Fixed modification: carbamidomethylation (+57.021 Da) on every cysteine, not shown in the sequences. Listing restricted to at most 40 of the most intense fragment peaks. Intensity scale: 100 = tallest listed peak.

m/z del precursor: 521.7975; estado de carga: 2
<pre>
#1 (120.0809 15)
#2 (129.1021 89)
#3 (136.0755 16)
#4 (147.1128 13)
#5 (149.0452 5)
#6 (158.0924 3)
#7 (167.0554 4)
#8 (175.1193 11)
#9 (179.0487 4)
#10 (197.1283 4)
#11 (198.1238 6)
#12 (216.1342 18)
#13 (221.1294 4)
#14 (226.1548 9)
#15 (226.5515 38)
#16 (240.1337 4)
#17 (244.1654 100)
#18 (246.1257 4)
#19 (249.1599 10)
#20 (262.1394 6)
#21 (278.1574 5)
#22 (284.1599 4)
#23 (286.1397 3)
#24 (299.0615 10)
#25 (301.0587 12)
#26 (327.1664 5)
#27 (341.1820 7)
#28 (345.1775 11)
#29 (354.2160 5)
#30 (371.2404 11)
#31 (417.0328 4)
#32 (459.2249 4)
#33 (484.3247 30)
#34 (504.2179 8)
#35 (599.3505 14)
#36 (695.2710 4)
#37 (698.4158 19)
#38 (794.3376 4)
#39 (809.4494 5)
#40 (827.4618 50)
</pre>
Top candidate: SKEVDIPVR (very strong, 99%)
PTMs: none
Precursor error: -1.4 ppm
Explained intensity: 33%
Backbone bonds with an ion: 6 of 8
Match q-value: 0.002
From protein: EDD domain protein, DegV family (Ferpe_0426, H9UAM3)
Location: 111-119
Precursor neutral mass: 1041.580 Da
Residues the ladder does not order: S1-K2, P7-V8
Fragment ions:
<pre>
#1 (120.0809 15) [none]
#2 (129.1021 89) [none]
#3 (136.0755 16) [none]
#4 (147.1128 13) [none]
#5 (149.0452 5) [none]
#6 (158.0924 3) [y(1)-NH3]
#7 (167.0554 4) [none]
#8 (175.1193 11) [y(1)]
#9 (179.0487 4) [none]
#10 (197.1283 4) [none]
#11 (198.1238 6) [b(2)-H2O]
#12 (216.1342 18) [b(2)]
#13 (221.1294 4) [none]
#14 (226.1548 9) [none]
#15 (226.5515 38) [none]
#16 (240.1337 4) [none]
#17 (244.1654 100) [none]
#18 (246.1257 4) [none]
#19 (249.1599 10) [none]
#20 (262.1394 6) [none]
#21 (278.1574 5) [none]
#22 (284.1599 4) [none]
#23 (286.1397 3) [none]
#24 (299.0615 10) [none]
#25 (301.0587 12) [none]
#26 (327.1664 5) [b(3)-H2O]
#27 (341.1820 7) [none]
#28 (345.1775 11) [b(3)]
#29 (354.2160 5) [y(3)-NH3]
#30 (371.2404 11) [y(3)]
#31 (417.0328 4) [none]
#32 (459.2249 4) [none]
#33 (484.3247 30) [y(4)]
#34 (504.2179 8) [none]
#35 (599.3505 14) [y(5)]
#36 (695.2710 4) [none]
#37 (698.4158 19) [y(6)]
#38 (794.3376 4) [none]
#39 (809.4494 5) [y(7)-H2O]
#40 (827.4618 50) [y(7)]
</pre>

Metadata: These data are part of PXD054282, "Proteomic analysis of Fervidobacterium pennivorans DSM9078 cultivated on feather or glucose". The sample was sourced from Fervidobacterium pennivorans DSM 9078. Experimental condition: strain: DSM 9078; genome: CP003260. Enzymatic digestion was performed using trypsin. Spectrometer: Orbitrap Exploris 480.